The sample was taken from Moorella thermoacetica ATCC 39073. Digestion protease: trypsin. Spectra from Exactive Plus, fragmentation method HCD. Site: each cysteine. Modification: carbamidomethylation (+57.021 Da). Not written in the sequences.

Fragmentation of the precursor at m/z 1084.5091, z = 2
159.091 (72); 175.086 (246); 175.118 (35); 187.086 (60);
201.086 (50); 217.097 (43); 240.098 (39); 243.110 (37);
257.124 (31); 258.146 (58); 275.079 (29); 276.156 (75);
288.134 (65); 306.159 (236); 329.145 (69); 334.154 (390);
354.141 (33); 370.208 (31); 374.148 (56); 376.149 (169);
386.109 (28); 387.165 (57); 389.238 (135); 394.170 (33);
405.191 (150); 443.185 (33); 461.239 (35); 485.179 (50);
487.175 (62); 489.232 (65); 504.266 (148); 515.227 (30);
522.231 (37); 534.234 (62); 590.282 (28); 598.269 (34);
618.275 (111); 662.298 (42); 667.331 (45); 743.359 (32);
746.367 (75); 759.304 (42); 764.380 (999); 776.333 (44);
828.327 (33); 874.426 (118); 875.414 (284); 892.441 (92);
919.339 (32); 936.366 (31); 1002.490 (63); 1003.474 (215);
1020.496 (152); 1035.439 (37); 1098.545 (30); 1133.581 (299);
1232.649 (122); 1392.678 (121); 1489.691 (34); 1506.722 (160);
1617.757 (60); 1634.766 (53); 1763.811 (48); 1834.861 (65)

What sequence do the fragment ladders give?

Neutral precursor mass: 2167.004 Da, from m/z 1084.5091 at charge 2+.

Reading from the C-terminal end, the y series starts at water plus a proton (19.018):
y2 276.156: +257.138 = a gap that fits E + K, or R + T (order open)
y3 389.238: +113.082 = L/I
y4 504.266: +115.028 = D
y5 667.331: +163.065 = Y
y6 764.380: +97.049 = P
y7 892.441: +128.061 = Q
y8 1020.496: +128.055 = Q
y9 1133.581: +113.085 = L/I
y10 1232.649: +99.068 = V
y11 1392.678: +160.029 = C(+57.02)
y12 1506.722: +114.044 = N
y13 1634.766: +128.044 = Q
y14 1763.811: +129.045 = E
y15 1834.861: +71.050 = A
Difference between MH+ and the last y ion: 333.15 = a gap that fits F + W (order open)

We read the b series from the N-terminus, starting from a proton (1.007):
b2 334.154: +333.147 = a gap that fits F + W (order open)
b3 405.191: +71.037 = A
b4 534.234: +129.043 = E
b5 662.298: +128.064 = Q
b6 776.333: +114.035 = N
b7 936.366: +160.033 = C(+57.02)
b8 1035.439: +99.073 = V

Combined: [333.147 Da]AEQNCVLQQPYDL[257.138 Da]. These steps give only the mass of each gap. L = Leu or Ile.

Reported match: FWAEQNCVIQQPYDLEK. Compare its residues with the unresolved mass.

- FW: calculated 333.148, observed 333.147
- EK: calculated 257.138, observed 257.138
Total: 2167.004 Da calculated, 2167.004 Da from the precursor.

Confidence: 99%
Assigned peaks:
| m/z | ion |
|---|---|
| 276.156 | y2 |
| 389.238 | y3 |
| 504.266 | y4 |
| 667.331 | y5 |
| 764.380 | y6 |
| 892.441 | y7 |
| 1020.496 | y8 |
| 1133.581 | y9 |
| 1232.649 | y10 |
| 1392.678 | y11 |
| 1506.722 | y12 |
| 1634.766 | y13 |
| 1763.811 | y14 |
| 1834.861 | y15 |
| 334.154 | b2 |
| 405.191 | b3 |
| 534.234 | b4 |
| 662.298 | b5 |
| 776.333 | b6 |
| 936.366 | b7 |
| 1035.439 | b8 |
| 258.146 | y2-H2O |
| 746.367 | y6-H2O |
| 874.426 | y7-H2O |
| 875.414 | y7-NH3 |
| 1002.490 | y8-H2O |
| 1003.474 | y8-NH3 |
| 1489.691 | y12-NH3 |
| 1617.757 | y13-NH3 |
| 759.304 | b6-NH3 |
| 919.339 | b7-NH3 |
| 306.159 | a2 |
| 201.086 | internal AE |
| 243.110 | internal QN |
| 257.124 | internal QQ |
| 275.079 | internal NC |
| 329.145 | internal AEQ |
| 370.208 | internal IQQ |
| 374.148 | internal NCV |
| 376.149 | internal PYD |
| 387.165 | internal WAE |
| 443.185 | internal AEQN |
| 489.232 | internal PYDL |
| 515.227 | internal WAEQ |
| 618.275 | internal PYDLE |
| 159.091 | imm. W |